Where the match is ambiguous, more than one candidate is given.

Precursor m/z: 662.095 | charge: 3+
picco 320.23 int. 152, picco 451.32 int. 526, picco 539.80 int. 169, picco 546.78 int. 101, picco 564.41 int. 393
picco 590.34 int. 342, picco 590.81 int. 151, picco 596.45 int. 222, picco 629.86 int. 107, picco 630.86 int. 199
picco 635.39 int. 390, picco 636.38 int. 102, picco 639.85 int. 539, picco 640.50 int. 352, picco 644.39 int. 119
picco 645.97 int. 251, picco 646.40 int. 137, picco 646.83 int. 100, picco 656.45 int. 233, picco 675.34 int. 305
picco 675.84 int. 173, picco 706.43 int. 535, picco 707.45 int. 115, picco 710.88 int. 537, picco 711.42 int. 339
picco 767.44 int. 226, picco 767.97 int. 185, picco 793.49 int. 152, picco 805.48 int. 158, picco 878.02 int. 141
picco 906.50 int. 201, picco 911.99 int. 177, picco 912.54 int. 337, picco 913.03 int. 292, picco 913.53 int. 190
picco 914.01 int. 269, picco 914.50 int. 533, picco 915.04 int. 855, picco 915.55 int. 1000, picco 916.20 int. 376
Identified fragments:
y1 451.32
b4++ 539.80
y2 564.41
b5++ 590.34
b6-H2O++ 630.86
y3 635.39
y3 iso1 636.38
b6++ 639.85
prec-H2O+++ 656.45
b7++ 675.34
y4 706.43
y4 iso1 707.45
b8++ 710.88
b9++ 767.44
y5 805.48
y6 906.50
Top hit: [+304.2071]-K[+304.2071]VNQTVAALK[+304.2071] [0.99]
Mods: a TMTpro tag on the N-terminus, a TMTpro tag on K1 and a TMTpro tag on K10 | Bonds covered: 6 of 9 | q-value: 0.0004 | Protein match: Ribonuclease H2 subunit B (RNASEH2B, Q5TBB1) | Protein positions: 170-179 | Precursor neutral mass: 1983.263 Da | Order not fixed by the main ion series: K1-Q4

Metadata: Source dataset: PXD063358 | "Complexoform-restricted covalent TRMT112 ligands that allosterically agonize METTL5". Biological source: Homo sapiens. Ramos cells treated with competitors (50 µM, 3 h) then alkyne probes (10 µM, 1 h); lysate click-conjugated to biotin-azide, streptavidin-enriched, on-bead trypsin digest, TMT labelled, fractionated; C18 nanoLC, Orbitrap MS3-based TMT quantification. The sample: strain: Ramos; material: cells; extract: streptavidin enrichment of probe-labelled proteins (protein-directed ABPP); method: TMT multiplex, MS3, Orbitrap; multiplexed conditions: DMSO or competitors FWG-1A, FWG-1B, FWG-2A, FWG-2B (50 µM, 3 h) followed by alkyne probes FWG-3A, FWG-3B, FWG-4A, FWG-4B (10 µM, 1 h); fraction: 10. The proteins were cleaved with trypsin. Method used for fragmentation: CID. Fragment m/z values are accurate only to about 0.5.